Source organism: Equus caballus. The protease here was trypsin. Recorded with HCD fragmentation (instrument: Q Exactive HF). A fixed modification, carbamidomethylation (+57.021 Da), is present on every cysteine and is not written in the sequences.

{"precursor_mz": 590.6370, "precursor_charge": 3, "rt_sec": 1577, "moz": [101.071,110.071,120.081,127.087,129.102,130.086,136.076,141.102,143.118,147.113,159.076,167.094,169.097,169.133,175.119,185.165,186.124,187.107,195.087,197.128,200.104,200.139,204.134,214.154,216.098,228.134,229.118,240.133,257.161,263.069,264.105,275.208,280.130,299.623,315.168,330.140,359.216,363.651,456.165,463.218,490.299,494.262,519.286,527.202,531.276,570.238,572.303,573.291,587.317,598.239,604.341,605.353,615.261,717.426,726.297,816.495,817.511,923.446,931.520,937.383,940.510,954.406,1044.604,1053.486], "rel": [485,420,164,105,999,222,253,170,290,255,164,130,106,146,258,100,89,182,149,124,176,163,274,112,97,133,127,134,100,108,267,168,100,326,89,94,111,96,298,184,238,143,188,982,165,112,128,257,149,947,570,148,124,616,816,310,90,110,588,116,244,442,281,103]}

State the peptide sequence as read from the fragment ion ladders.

Since the precursor at m/z 590.6370 has charge 3+, its neutral mass is 1768.889 Da.

In the y series, reading runs from the C-terminus and begins at water plus a proton (19.018):
y1 147.113: +128.095 = K
y2 275.208: +128.095 = K
y4 490.299: +215.091 = maybe N + T, or Q + S; order not shown
y5 604.341: +114.042 = N
y6 717.426: +113.085 = L/I
y7 816.495: +99.069 = V
y8 931.520: +115.025 = D
y9 1044.604: +113.084 = L/I
Step from the final y ion to the whole peptide (MH+): 725.29 = residues not identified by this step

b ions: N-terminus first, starting mass one proton (1.007):
b2 195.087: +194.080 = maybe G + H; order not shown
b4 456.165: +261.078 = maybe C(+57.02) + T, or M(+15.99) + N; order not shown
b5 527.202: +71.037 = A
b6 598.239: +71.037 = A
b7 726.297: +128.058 = Q
b9 954.406: +228.109 = maybe D + L/I, or E + V, or M + P; order not shown
b10 1053.486: +99.080 = V

The steps fix <194.080><261.078>AAQLDVLN<215.091>KK, where a mass stands for residues that they leave open. Read L as L or I.

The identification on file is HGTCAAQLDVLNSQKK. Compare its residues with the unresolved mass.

194.080 = HG (calculated 194.080)
261.078 = TC[+57.0215] (calculated 261.078)
215.091 = SQ (calculated 215.091)
Its calculated mass is 1768.889 Da, and the precursor gives 1768.889.

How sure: almost certain
Explained peaks: 101.07 -> imm Q, 110.07 -> imm H, 129.10 -> y1-18, 130.09 -> y1-17, 147.11 -> y1, 159.08 -> int GT, 167.09 -> a2, 195.09 -> b2, 200.10 -> int AQ, 200.14 -> int LN-28, 216.10 -> int SQ, 228.13 -> int LN, 229.12 -> int LD, 257.16 -> int QK, 264.11 -> b5^2+, 275.21 -> y2, 299.62 -> b6^2+, 315.17 -> int LNS, 330.14 -> int NSQ, 359.22 -> y6^2+, 363.65 -> b7^2+, 456.17 -> b4, 490.30 -> y4, 527.20 -> b5, 587.32 -> y5-17, 598.24 -> b6, 604.34 -> y5, 717.43 -> y6, 726.30 -> b7, 816.50 -> y7, 931.52 -> y8, 937.38 -> b9-17, 954.41 -> b9, 1044.60 -> y9, 1053.49 -> b10